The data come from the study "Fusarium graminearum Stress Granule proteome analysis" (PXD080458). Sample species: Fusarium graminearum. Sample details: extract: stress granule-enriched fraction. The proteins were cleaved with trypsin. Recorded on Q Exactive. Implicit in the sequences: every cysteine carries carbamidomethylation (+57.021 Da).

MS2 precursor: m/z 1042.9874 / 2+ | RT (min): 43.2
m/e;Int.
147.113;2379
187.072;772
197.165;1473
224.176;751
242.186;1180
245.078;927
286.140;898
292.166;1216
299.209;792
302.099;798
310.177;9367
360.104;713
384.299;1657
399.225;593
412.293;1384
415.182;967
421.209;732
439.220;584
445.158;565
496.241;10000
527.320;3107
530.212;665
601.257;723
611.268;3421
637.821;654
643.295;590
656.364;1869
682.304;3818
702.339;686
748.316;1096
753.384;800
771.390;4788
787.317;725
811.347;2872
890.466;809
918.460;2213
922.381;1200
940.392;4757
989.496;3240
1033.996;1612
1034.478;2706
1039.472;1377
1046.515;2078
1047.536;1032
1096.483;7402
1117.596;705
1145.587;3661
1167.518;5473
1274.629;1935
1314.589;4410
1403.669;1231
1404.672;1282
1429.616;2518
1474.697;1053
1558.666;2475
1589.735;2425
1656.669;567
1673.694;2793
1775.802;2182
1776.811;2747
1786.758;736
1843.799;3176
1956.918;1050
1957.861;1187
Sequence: KLGLDEDFAGVEEADGEYK
Match confidence: 99%
Modified residues: none
Chemical formula: C91H137N21O35
Theoretical neutral mass: 2083.9586 Da
Matched intensity: 90%
Bond coverage: 17 of 18
Protein match: Large ribosomal subunit protein uL18 C-terminal eukaryotes domain-containing protein (FUG_LOCUS178998, A0A2H3GVD0)
Location: 111-129
Precursor neutral mass: 2083.960 Da
Residues whose order the peaks leave open: K1-L2
Assignments: y1 = 147.11, int AD = 187.07, b2-H2O = 224.18, b2 = 242.19, int DE = 245.08, int GLD = 286.14, y2-H2O = 292.17, b3 = 299.21, int DGE = 302.10, y2 = 310.18, int DED = 360.10, a4 = 384.30, int LGLD = 399.23, b4 = 412.29, int GLDE = 415.18, y3-H2O = 421.21, y3 = 439.22, int EEAD = 445.16, y4 = 496.24, b5 = 527.32, y5 = 611.27, b12++ = 637.82, b6 = 656.36, y6 = 682.30, b13++ = 702.34, b7-H2O = 753.38, b7 = 771.39, y7 = 811.35, a8 = 890.47, b8 = 918.46, y8 = 940.39, b9 = 989.50, precursor-NH3++ = 1034.48, b10 = 1046.52, y10 = 1096.48, a11 = 1117.60, b11 = 1145.59, y11 = 1167.52, b12 = 1274.63, y12 = 1314.59, b13 = 1403.67, b13 isotope = 1404.67, y13 = 1429.62, b14 = 1474.70, y14 = 1558.67, b15 = 1589.74, y15-NH3 = 1656.67, y15 = 1673.69, b17 = 1775.80, b17 isotope = 1776.81, y16 = 1786.76, y17 = 1843.80